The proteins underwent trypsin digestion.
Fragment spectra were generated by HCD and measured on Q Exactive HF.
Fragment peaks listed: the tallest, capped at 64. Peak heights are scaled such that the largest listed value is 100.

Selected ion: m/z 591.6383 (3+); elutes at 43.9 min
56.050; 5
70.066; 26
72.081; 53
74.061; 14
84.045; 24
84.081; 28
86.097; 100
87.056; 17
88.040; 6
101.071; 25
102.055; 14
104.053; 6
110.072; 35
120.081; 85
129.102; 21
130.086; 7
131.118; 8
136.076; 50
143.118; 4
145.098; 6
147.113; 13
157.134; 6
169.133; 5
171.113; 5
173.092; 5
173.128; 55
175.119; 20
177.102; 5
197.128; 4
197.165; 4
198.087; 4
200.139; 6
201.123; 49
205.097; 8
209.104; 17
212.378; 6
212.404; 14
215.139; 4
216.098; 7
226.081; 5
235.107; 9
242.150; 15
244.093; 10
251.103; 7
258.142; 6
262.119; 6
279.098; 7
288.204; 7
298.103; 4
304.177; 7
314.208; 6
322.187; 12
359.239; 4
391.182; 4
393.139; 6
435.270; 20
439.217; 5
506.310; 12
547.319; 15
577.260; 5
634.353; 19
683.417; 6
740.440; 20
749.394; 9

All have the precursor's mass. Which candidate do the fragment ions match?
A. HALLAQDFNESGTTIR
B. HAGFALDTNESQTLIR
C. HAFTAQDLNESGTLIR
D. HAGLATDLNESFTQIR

Best fit: A
b and y ions with a match: 10 for A, 3 for B, 3 for C and 3 for D.

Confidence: confident, 99%
Fragment assignments:
Imm-T 74.061
Imm-E-H2O 84.045
Imm-L/I 86.097
Imm-N 87.056
Imm-D 88.040
Imm-Q 101.071
Imm-E 102.055
Imm-H 110.072
Imm-F 120.081
y1 175.119
b2 209.104
y2 288.204
b3-H2O 304.177
b3 322.187
b4 435.270
y8 2+ 439.217
b5 506.310
y5 547.319
y6 634.353
b7 749.394
Likely interfering peptide: TVLQGPVQAIR (2+, m/z 591.35): b2 201.123, b3 314.208, y3 359.239, y6 683.417, y7 740.440